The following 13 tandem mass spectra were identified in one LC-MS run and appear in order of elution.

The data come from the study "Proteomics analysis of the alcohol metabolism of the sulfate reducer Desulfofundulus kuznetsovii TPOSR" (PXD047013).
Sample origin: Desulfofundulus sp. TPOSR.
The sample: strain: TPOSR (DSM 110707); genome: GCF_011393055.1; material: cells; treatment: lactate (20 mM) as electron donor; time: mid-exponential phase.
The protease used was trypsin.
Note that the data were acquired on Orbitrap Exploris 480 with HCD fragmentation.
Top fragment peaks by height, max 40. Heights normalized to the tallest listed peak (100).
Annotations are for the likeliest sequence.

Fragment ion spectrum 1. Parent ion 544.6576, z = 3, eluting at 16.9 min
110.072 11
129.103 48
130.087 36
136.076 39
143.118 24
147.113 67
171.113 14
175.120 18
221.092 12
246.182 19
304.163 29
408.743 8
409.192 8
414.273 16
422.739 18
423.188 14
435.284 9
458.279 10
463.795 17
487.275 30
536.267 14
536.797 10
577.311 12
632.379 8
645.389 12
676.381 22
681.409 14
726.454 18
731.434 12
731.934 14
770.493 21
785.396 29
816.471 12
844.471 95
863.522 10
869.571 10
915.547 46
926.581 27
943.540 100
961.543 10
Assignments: 175.120 y1, 726.454 y6, 863.522 y7, 645.389 y12++, 731.434 y14++, 171.113 b2, 143.118 a2, 110.072 Imm-H, 731.934 y14++ isotope
Peptide matches:
  VATAAAGVKHPLLEVR [0.90]
Bond coverage: 5 of 15
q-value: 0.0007
Protein match: ATP synthase gamma chain (atpG, A0A1M6HNZ6)

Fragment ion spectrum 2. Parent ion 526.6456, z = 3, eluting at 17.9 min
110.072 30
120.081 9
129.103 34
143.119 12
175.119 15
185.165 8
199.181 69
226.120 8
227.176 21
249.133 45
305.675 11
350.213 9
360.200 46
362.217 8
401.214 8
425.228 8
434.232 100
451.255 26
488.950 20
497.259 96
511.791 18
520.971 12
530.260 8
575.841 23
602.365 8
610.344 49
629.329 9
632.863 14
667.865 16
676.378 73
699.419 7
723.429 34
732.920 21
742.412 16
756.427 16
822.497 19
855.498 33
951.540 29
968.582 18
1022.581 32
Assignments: 175.119 y1, 360.200 y3, 497.259 y4, 249.133 y4++, 610.344 y5, 305.675 y5++, 723.429 y6, 362.217 y6++, 822.497 y7, 951.540 y8, 1022.581 y9, 511.791 y9++, 575.841 y10++, 632.863 y11++, 676.378 y12++, 451.255 y12+++, 732.920 y13++, 488.950 y13+++, 227.176 b2, 756.427 b7, 855.498 b8, 968.582 b9, 667.865 y12-NH3++, 199.181 a2, 520.971 p-NH3+++, 401.214 internal-SNKA, 110.072 Imm-H
Peptide matches:
  LLSNKAEVLIHGQR [0.99]
Bond coverage: 12 of 13
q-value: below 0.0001
Protein match: Alanine racemase (SAMN02745219_00488, A0A1M6BRM0)

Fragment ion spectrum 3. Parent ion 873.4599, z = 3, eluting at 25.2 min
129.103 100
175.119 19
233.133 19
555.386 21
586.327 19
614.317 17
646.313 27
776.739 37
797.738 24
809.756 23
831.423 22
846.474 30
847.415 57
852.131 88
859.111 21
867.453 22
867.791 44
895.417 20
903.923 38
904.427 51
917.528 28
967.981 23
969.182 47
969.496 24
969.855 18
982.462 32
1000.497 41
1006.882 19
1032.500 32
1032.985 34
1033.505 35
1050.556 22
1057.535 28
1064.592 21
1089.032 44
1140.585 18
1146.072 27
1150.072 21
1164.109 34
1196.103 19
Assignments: 175.119 y1, 646.313 y10++, 903.923 y15++, 967.981 y16++, 1032.500 y17++, 1089.032 y18++, 1196.103 y20++, 797.738 y20+++, 555.386 b5, 614.317 y10-CH4SO++, 895.417 y15-NH3++, 1000.497 y17-CH4SO++, 1164.109 y20-CH4SO++, 852.131 p-CH4SO+++, 867.453 p-H2O+++, 867.791 p-NH3+++, 904.427 y15++ isotope
Peptide matches:
  KVTLIEKGELTDYM[Oxidation]YDRLTASR [0.90]
Bond coverage: 7 of 21
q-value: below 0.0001

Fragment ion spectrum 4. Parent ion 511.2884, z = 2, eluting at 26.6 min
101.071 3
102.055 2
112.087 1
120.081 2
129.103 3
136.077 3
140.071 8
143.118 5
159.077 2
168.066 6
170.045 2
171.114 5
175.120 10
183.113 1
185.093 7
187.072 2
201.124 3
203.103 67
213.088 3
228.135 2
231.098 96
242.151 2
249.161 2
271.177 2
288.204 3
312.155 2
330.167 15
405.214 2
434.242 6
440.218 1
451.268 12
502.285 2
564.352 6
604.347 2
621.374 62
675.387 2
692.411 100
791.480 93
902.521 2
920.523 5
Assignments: 175.120 y1, 288.204 y2, 451.268 y3, 564.352 y4, 621.374 y5, 692.411 y6, 791.480 y7, 920.523 y8, 231.098 b2, 330.167 b3, 271.177 y2-NH3, 434.242 y3-NH3, 604.347 y5-NH3, 675.387 y6-NH3, 902.521 y8-H2O, 213.088 b2-H2O, 312.155 b3-H2O, 440.218 b5-H2O, 203.103 a2, 502.285 p-H2O++, 143.118 internal-VA-CO, 171.114 internal-VA, 228.135 internal-VAG, 242.151 internal-AGI, 405.214 internal-AGIY, 102.055 Imm-E, 112.087 Imm-R-NH3, 136.077 Imm-Y
Peptide matches:
  TEVAGIYLR [0.99]
Bond coverage: 8 of 8
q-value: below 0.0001
Protein match: Respiratory nitrate reductase, gamma subunit (SAMN02745219_00878, A0A1M6DAA5)

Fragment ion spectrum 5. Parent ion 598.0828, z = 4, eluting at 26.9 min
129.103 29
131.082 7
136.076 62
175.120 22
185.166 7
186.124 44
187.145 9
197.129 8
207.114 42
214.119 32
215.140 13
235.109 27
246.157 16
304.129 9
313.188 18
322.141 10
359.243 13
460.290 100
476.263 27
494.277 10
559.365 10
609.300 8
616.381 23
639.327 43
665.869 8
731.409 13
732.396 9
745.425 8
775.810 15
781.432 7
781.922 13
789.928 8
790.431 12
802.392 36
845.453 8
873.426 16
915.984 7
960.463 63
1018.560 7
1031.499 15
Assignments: 175.120 y1, 246.157 y2, 359.243 y3, 460.290 y4, 559.365 y5, 616.381 y6, 731.409 y7, 845.453 y8, 214.119 b2, 313.188 b3, 665.869 b12++, 915.984 b17++, 186.124 a2
Peptide matches:
  NVVLEKKFGSPMITNDGVTIAR [0.99]
Bond coverage: 11 of 21
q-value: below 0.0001
Looks chimeric with: YASAYYGPFR (2+, m/z 597.79): 235.109 b2, 322.141 b3, 476.263 y4, 639.327 y5, 802.392 y6, 873.426 y7, 960.463 y8, 1031.499 y9

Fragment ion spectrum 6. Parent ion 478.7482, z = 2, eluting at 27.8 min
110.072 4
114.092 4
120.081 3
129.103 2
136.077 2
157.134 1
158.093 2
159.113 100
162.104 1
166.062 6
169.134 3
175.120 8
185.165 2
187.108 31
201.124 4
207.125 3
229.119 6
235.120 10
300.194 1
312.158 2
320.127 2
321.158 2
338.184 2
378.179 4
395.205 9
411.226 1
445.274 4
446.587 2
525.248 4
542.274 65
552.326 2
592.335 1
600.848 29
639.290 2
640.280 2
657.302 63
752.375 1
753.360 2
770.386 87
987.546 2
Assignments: 175.120 y1, 338.184 y2, 395.205 y3, 542.274 y4, 657.302 y5, 770.386 y6, 187.108 b2, 300.194 b3, 158.093 y1-NH3, 321.158 y2-NH3, 378.179 y3-NH3, 525.248 y4-NH3, 639.290 y5-H2O, 640.280 y5-NH3, 752.375 y6-H2O, 753.360 y6-NH3, 159.113 a2, 201.124 internal-ID-CO, 229.119 internal-ID, 320.127 internal-DFG, 120.081 Imm-F, 136.077 Imm-Y
Peptide matches:
  SVIDFGYR [0.99]
Bond coverage: 6 of 7
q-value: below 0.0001

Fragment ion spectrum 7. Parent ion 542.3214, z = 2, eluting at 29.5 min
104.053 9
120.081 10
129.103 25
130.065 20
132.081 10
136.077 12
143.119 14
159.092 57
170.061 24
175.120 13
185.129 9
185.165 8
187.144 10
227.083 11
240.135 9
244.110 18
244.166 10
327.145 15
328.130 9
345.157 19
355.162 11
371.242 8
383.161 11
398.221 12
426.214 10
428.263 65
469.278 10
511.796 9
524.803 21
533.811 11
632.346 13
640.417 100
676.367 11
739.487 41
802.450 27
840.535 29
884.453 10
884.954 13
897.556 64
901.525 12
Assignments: 175.120 y1, 371.242 y3, 428.263 y4, 640.417 y6, 739.487 y7, 840.535 y8, 897.556 y9, 244.110 b2, 345.157 b3, 327.145 b3-H2O, 426.214 b4-H2O, 533.811 p-NH3++, 159.092 Imm-W
Peptide matches:
  WGTVVLGPVR [0.99]
Bond coverage: 7 of 9
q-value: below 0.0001
Protein match: Ribbon-helix-helix protein, copG family (SAMN02745219_01852, A0A1M6GYP6)

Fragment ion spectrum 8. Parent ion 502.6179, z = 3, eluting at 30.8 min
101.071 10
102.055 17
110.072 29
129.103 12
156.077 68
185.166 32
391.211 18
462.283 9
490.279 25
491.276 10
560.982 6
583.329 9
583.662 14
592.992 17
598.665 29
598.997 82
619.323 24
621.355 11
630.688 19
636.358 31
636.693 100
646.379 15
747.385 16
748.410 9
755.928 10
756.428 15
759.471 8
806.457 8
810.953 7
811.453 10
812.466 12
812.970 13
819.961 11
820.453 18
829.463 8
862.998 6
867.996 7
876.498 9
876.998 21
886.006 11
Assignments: 646.379 y5, 759.471 y6, 391.211 b3, 490.279 b4, 619.323 b5, 747.385 b6, 129.103 y1-H2O, 462.283 a4, 101.071 Imm-Q, 102.055 Imm-E
Peptide matches:
  RSFVEQLEEKLK [0.90]
Bond coverage: 5 of 11
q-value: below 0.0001
Protein match: CRISPR-associated endonuclease Cas1 (cas1, A0A1M6MFC4)

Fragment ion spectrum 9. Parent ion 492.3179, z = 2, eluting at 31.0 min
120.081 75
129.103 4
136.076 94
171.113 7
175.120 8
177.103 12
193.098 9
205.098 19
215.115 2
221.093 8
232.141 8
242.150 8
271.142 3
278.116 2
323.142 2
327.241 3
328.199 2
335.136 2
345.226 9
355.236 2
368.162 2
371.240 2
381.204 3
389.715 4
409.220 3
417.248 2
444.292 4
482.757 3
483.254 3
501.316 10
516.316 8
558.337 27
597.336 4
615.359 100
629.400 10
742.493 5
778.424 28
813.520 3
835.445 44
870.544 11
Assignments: 175.120 y1, 417.248 y3, 516.316 y4, 629.400 y5, 813.520 y7, 870.544 y8, 171.113 b2, 242.150 b3, 355.236 b4, 327.241 a4
Peptide matches:
  IGALIVLER [0.90]
Bond coverage: 7 of 8
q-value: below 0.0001
Protein match: Diadenylate cyclase (dacA, A0A1M6E4L7)

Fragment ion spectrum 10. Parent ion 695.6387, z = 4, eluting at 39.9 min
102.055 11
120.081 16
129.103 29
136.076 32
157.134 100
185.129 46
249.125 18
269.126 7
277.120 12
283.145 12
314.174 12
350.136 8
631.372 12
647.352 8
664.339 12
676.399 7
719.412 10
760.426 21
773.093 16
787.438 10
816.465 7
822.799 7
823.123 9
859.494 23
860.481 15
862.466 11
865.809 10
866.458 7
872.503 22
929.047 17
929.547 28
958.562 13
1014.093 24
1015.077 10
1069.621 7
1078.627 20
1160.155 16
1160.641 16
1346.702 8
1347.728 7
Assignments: 631.372 y5, 760.426 y6, 859.494 y7, 958.562 y8, 1346.702 y12, 787.438 y14++, 872.503 y16++, 929.047 y17++, 1014.093 y19++, 676.399 y19+++, 1078.627 y20++, 719.412 y20+++, 1160.155 y21++, 822.799 y22+++, 865.809 y23+++, 185.129 b2, 314.174 b3, 129.103 y1-H2O, 1069.621 y20-H2O++, 157.134 a2, 249.125 internal-EF-CO, 277.120 internal-EF, 350.136 internal-YEG, 102.055 Imm-E, 120.081 Imm-F, 136.076 Imm-Y, 929.547 y17++ isotope
Peptide matches:
  AIEFYEGLLGLKVTGTEVVEEQKVK [0.99]
Bond coverage: 13 of 24
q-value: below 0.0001
Protein match: Methylmalonyl-CoA epimerase (SAMN02745219_00418, A0A1M6BJE1)

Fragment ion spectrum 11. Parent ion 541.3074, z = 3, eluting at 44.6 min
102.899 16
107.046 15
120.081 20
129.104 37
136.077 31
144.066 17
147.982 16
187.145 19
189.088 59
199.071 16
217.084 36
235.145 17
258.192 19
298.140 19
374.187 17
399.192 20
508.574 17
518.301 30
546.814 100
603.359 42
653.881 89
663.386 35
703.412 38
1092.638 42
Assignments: 663.386 y5, 518.301 y8++, 1092.638 y9, 546.814 y9++, 603.359 y10++, 653.881 y11++, 703.412 y12++, 217.084 b2, 199.071 b2-H2O, 298.140 b3-H2O, 399.192 b4-H2O, 189.088 a2, 120.081 Imm-F
Peptide matches:
  DTVTIGPFKVEFIR [0.90]
Bond coverage: 6 of 13
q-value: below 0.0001
Protein match: Ribonuclease J (rnj, A0A1M6B740)

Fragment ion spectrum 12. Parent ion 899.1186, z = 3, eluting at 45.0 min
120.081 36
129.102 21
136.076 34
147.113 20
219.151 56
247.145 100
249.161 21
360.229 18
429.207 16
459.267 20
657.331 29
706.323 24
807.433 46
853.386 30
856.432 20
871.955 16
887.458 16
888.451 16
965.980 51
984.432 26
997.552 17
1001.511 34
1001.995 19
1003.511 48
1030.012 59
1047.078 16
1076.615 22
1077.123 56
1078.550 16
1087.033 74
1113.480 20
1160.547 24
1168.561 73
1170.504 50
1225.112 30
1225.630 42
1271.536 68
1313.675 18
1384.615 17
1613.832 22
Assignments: 147.113 y1, 1613.832 y13, 807.433 y13++, 871.955 y14++, 965.980 y16++, 1001.511 y17++, 1030.012 y18++, 1087.033 y19++, 1168.561 y20++, 1225.112 y21++, 247.145 b2, 360.229 b3, 129.102 y1-H2O, 1313.675 y11-NH3, 219.151 a2, 120.081 Imm-F, 136.076 Imm-Y
Peptide matches:
  VFIYNGAGMEPWVQRQLGMLEEK [0.90]
Bond coverage: 9 of 22
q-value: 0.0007
Protein match: Zinc transport system substrate-binding protein (SAMN02745219_02043, A0A1M6HM04)
Looks chimeric with: LSHLGFGQYPNVITGEMFEEMAAR (3+, m/z 899.77): 706.323 y6, 853.386 y7, 984.432 y8, 1113.480 y9, 1271.536 y11

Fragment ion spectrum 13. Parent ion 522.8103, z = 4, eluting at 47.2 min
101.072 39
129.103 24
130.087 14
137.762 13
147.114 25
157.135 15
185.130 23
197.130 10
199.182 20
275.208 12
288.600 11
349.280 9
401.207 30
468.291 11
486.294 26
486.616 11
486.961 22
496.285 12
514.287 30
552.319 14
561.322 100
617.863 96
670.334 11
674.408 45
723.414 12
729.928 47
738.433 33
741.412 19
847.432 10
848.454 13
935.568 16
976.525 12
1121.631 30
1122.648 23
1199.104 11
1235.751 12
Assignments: 147.114 y1, 275.208 y2, 935.568 y7, 468.291 y7++, 1121.631 y9, 561.322 y9++, 617.863 y10++, 674.408 y11++, 738.433 y12++, 185.130 b2, 401.207 b4, 514.287 b5, 741.412 b7, 129.103 y1-H2O, 130.087 y1-NH3, 552.319 y9-H2O++, 729.928 y12-NH3++, 496.285 b5-H2O, 723.414 b7-H2O, 157.135 a2, 486.294 a5, 101.072 Imm-Q
Peptide matches:
  LATDIVQLIGEYVRLEKK [0.99]
Bond coverage: 10 of 17
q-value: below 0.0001
Protein match: DNA primase (dnaG, A0A1M6A5H1)